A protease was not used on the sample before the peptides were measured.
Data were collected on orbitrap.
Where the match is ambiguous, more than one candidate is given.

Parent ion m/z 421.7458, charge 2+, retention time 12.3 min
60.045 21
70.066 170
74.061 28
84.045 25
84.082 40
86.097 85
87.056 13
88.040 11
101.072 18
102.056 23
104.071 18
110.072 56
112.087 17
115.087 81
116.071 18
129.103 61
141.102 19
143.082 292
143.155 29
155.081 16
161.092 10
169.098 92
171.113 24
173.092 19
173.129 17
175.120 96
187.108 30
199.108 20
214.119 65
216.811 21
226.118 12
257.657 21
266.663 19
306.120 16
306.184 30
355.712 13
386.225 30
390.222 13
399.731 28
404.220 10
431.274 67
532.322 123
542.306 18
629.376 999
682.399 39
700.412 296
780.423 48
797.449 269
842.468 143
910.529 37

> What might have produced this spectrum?
AAAPTGAKR (0.99)

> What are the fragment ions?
{"immonium P": 70.066, "immonium T": 74.061, "immonium K-17": 84.082, "immonium R-17": 112.087, "a2": 115.087, "AP-28 internal": 141.102, "b2": 143.082, "AP internal": 169.098, "PT-28 internal": 171.113, "y1": 175.120, "PT internal": 199.108, "b3": 214.119, "y5-18^2+": 257.657, "y5^2+": 266.663, "y6-18^2+": 306.184, "y8^2+": 386.225, "y4": 431.274, "y5": 532.322, "y6": 629.376, "y7-18": 682.399, "y7": 700.412}

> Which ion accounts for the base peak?
m/z 629.376 is identified as y6, representing the last 6 residues (PTGAKR), charge 1+.

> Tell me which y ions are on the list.
y1, y4, y5, y6, y7 and y8.